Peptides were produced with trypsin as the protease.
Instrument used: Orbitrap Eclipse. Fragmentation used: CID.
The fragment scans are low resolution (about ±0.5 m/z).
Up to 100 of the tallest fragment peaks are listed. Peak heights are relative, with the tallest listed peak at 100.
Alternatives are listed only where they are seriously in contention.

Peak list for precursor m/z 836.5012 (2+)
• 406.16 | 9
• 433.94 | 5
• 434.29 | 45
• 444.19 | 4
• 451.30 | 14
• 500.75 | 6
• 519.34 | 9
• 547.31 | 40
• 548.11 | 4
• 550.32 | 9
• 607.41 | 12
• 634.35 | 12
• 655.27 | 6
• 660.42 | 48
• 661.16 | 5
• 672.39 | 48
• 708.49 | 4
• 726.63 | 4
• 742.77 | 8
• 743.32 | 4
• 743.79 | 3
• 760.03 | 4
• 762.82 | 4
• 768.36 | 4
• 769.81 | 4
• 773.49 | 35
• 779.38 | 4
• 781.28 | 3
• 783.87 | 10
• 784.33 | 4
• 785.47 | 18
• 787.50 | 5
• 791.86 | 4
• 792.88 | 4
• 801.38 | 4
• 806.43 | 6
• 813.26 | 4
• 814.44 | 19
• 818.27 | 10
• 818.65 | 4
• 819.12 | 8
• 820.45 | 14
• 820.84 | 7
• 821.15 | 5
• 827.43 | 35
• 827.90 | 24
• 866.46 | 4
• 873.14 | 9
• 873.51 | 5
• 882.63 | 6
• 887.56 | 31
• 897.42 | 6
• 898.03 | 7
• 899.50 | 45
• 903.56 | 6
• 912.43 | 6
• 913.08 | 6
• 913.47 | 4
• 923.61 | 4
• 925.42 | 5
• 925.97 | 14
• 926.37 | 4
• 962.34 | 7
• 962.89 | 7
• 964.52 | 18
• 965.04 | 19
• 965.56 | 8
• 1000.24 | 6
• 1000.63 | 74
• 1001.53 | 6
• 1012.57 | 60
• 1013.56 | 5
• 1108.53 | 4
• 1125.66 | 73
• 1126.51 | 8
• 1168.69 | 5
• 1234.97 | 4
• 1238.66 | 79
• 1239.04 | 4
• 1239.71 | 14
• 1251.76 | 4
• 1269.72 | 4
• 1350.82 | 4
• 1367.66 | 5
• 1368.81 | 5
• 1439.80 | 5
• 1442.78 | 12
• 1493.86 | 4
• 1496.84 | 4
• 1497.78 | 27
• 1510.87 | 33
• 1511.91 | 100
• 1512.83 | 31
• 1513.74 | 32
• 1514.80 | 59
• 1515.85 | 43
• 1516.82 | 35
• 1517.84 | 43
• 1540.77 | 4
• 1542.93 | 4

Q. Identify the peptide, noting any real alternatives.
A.
- (+304.21)-EIILNLPATVER [0.99]

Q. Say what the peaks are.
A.
  672.39 y6
  785.47 y7 +L
  899.50 y8 +N
  1012.57 y9 +L
  1125.66 y10 +I
  1238.66 y11 +I
  434.29 b1 +(+304.21)-E
  547.31 b2 +I
  660.42 b3 +I
  773.49 b4 +L
  887.56 b5 +N
  1000.63 b6 +L
  1168.69 b8 +PA
  1269.72 b9 +T
  1368.81 b10 +V
  1497.78 b11 +E
  655.27 y6-NH3
  768.36 y7-NH3
  1251.76 b9-H2O
  1350.82 b10-H2O
  406.16 a1
  519.34 a2
  827.43 prec-H2O++
  1001.53 b6 13C
  1013.56 y9 13C
  1126.51 y10 13C

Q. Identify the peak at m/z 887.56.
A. The identity of the m/z 887.56 peak is b5: the first 5 residues (EIILN), charge 1+.